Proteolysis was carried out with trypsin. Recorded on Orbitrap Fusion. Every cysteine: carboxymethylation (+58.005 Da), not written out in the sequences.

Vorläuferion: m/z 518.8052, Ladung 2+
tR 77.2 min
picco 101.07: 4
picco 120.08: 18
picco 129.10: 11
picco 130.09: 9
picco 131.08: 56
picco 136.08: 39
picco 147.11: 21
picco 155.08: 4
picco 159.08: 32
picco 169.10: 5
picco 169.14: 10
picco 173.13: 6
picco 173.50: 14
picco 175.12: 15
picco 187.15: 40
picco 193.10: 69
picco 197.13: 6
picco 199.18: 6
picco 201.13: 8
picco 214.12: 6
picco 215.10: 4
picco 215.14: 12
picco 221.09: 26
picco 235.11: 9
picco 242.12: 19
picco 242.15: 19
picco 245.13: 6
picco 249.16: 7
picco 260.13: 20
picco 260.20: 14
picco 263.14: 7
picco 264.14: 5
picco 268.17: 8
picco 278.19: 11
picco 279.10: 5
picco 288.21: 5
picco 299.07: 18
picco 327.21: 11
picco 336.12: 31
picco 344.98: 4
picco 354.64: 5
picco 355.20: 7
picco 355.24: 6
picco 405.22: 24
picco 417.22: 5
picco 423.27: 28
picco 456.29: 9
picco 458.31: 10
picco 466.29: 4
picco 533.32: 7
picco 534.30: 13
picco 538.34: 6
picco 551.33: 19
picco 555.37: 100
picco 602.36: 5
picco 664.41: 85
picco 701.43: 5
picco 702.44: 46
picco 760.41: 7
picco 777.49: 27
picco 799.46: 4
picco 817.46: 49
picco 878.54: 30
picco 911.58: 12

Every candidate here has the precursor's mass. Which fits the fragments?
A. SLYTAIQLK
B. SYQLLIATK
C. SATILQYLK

Candidate C.

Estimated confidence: firm
Marked peaks: [(101.07, "imm(Q)"), (129.10, "y1-18"), (130.09, "y1-17"), (131.08, "a2"), (136.08, "imm(Y)"), (147.11, "y1"), (159.08, "b2"), (242.12, "b3-18"), (260.13, "b3"), (260.20, "y2"), (355.20, "b4-18"), (355.24, "internal-ILQ"), (405.22, "internal-LQY"), (423.27, "y3"), (466.29, "y8-18^2"), (533.32, "y4-18"), (534.30, "y4-17"), (551.33, "y4"), (664.41, "y5"), (777.49, "y6"), (878.54, "y7")]
Likely also present: GYDFPAVLR/2 at m/z 519.27, with y1 175.12, b2 221.09, y2 288.21, b3 336.12, y4 458.31, y5 555.37, y6 702.44, y7 817.46